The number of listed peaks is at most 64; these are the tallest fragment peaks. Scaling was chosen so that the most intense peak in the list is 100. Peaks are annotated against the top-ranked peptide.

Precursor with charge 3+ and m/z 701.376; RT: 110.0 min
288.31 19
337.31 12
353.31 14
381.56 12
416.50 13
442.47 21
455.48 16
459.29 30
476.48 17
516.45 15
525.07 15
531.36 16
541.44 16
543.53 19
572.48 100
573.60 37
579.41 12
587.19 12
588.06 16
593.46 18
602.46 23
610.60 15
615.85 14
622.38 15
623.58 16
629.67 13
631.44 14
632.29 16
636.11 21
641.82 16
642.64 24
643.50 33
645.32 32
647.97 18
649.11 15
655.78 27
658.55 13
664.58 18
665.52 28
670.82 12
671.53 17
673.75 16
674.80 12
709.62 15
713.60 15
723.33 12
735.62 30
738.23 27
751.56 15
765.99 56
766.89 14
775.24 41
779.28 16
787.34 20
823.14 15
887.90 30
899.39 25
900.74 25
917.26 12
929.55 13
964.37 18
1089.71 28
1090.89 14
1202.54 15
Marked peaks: 288.31 is y2; 459.29 is y3; 531.36 is b6; 572.48 is y4; 573.60 is y4 13C; 645.32 is b13^2; 709.62 is b14^2; 765.99 is b15^2; 900.74 is y7 or y15^2; 1089.71 is b11; 1090.89 is b11 13C; 1202.54 is b12
Suggested sequence: ASSGDLDNTDIISQILK(carb)LR [possible, 40%]

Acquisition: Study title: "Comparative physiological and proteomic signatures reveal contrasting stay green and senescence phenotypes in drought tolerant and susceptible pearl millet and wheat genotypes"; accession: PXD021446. The study's record names Triticum aestivum and [Pennisetum] glaucum subsp. monodii. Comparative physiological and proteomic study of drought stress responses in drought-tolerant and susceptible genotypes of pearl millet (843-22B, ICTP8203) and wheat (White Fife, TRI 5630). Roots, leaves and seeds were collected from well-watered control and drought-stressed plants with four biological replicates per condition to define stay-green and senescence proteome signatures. Recorded for this sample: extract: total protein, SDS-PAGE pre-fractionated, in-gel tryptic digest. The proteins underwent trypsin digestion. Recorded with CID fragmentation (instrument: LTQ Orbitrap Elite). Fragments were measured at unit resolution, so match them within 0.5 m/z.